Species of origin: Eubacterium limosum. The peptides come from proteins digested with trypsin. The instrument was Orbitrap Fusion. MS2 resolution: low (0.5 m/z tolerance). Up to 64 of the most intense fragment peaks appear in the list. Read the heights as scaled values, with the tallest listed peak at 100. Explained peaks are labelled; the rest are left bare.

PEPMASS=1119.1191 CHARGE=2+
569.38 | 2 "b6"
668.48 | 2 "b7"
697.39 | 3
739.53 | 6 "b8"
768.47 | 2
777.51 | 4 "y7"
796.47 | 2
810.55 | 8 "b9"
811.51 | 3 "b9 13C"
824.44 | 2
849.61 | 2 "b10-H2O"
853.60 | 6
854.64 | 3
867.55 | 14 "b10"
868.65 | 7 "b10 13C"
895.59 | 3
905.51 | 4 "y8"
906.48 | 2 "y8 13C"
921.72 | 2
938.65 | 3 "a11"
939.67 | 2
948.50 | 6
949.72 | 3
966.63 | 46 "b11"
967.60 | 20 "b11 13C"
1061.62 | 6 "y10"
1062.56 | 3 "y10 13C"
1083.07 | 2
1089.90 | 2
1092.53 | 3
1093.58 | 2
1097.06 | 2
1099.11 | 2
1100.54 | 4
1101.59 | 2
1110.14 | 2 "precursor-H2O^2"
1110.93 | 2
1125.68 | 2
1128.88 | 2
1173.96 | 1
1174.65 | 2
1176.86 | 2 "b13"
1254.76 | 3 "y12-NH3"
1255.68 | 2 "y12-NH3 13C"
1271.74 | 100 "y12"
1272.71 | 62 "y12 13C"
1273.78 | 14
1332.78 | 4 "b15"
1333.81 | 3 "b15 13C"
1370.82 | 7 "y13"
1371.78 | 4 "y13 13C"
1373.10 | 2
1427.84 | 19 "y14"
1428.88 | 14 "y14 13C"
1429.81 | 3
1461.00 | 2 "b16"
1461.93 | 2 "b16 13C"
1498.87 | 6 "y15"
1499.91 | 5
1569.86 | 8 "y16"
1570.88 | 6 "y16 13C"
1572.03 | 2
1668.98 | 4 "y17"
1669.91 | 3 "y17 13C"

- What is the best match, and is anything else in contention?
  IGDLAVVAAGVPLGVQGNTNMIK (confidence 99%)

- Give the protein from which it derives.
  Pyruvate kinase (B2M23_14070, A0AAC9QVP6), residues 443 to 465; number of other genes with the same peptide: 1.